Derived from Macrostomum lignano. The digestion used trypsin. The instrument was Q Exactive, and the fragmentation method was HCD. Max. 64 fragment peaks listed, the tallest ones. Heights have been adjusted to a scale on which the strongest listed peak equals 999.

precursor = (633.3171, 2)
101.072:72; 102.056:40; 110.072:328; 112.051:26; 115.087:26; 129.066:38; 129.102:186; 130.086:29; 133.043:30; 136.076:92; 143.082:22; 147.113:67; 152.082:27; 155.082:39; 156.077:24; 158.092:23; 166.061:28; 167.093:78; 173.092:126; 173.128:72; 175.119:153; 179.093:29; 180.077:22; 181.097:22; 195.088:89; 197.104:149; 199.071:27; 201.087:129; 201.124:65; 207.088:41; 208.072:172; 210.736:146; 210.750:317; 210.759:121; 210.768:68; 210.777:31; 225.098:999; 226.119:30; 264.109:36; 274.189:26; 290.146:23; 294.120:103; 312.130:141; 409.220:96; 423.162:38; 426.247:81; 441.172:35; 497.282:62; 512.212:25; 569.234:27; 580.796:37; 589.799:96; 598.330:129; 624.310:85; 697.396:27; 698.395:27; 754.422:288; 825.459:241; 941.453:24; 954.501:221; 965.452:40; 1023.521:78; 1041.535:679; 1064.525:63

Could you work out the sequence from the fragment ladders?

At charge 2+, a precursor m/z of 633.3171 gives a neutral mass of 1264.620 Da.

The y-ion series, read from the C-terminus, with a start of 19.018 (water plus a proton):
y1 175.119: +156.101 = R
y 426.247: +251.128 = an unassigned stretch
y 497.282: +71.035 = A
y 598.330: +101.048 = T
y 697.396: +99.066 = V
y 754.422: +57.026 = G
y 825.459: +71.037 = A
y 954.501: +129.042 = E
y 1041.535: +87.034 = S
The last y ion falls 224.09 short of MH+, which corresponds to a gap that fits H + S (order open)

b series from the N-terminal end, starting value H+ (1.007):
b2 225.098: +224.091 = a gap that fits H + S (order open)
b3 312.130: +87.032 = S
b4 441.172: +129.042 = E
b5 512.212: +71.040 = A
b6 569.234: +57.022 = G

Together the steps give {224.091}SEAGVTA{251.128}R, with each open stretch written as its mass.

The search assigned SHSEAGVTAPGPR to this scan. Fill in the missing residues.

- SH: calculated 224.091, observed 224.091
- PGP: calculated 251.127, observed 251.128
The peptide's calculated mass is 1264.616 Da.

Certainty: 0.99
Annotated peaks:
175.119  y1
426.247  y4
497.282  y5
598.330  y6
697.396  y7
754.422  y8
825.459  y9
954.501  y10
1041.535  y11
589.799  y12 2+
225.098  b2
312.130  b3
441.172  b4
512.212  b5
569.234  b6
158.092  y1-NH3
409.220  y4-NH3
1023.521  y11-H2O
580.796  y12-H2O 2+
207.088  b2-H2O
294.120  b3-H2O
423.162  b4-H2O
197.104  a2
624.310  p-H2O 2+
101.072  internal AG-CO
129.066  internal AG
155.082  internal PG
173.092  internal TA
173.128  internal VT-CO
201.087  internal EA
201.124  internal VT
226.119  internal APG
102.056  immonium E
110.072  immonium H